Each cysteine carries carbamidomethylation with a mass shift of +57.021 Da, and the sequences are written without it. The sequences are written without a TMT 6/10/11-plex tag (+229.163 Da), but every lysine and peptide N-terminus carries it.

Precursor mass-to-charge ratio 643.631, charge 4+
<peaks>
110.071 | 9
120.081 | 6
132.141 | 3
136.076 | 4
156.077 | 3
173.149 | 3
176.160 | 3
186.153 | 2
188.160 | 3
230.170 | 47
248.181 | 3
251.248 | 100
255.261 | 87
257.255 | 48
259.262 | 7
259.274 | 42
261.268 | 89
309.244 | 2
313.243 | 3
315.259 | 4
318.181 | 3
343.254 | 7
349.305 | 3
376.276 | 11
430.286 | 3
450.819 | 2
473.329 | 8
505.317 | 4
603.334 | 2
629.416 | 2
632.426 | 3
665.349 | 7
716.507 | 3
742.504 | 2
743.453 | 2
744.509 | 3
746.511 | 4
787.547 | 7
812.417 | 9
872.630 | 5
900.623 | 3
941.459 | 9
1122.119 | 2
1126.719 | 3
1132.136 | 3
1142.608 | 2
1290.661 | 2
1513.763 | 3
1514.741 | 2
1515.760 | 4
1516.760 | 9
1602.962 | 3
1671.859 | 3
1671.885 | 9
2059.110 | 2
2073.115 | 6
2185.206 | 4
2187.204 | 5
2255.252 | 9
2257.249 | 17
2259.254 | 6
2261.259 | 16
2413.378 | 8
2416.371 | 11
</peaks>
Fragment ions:
120.081 → imm F
230.170 → intact tag
315.259 → a_1
343.254 → b_1
376.276 → y_1
430.286 → b_2
450.819 → b_4^2
505.317 → y_2
665.349 → y_3
787.547 → b_3
812.417 → y_4
872.630 → a_4
900.623 → b_4
941.459 → y_5
1126.719 → b_6
1671.885 → y_9
First choice: LSKLPEFKEFCEK (confidence 90%)
Elemental formula: C108[13C]16H199N21[15N]4O30S
Monoisotopic mass: 2570.4954 Da
Matched intensity: 20%
Cleavages seen: 10 of 12
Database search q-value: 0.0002
Species: Mytilus galloprovincialis
Measured neutral mass: 2570.495 Da

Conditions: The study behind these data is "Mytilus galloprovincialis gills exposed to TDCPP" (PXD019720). Sample: Mytilus galloprovincialis. Peptides were generated by digestion with trypsin. The instrument in this experiment was LTQ Orbitrap Elite.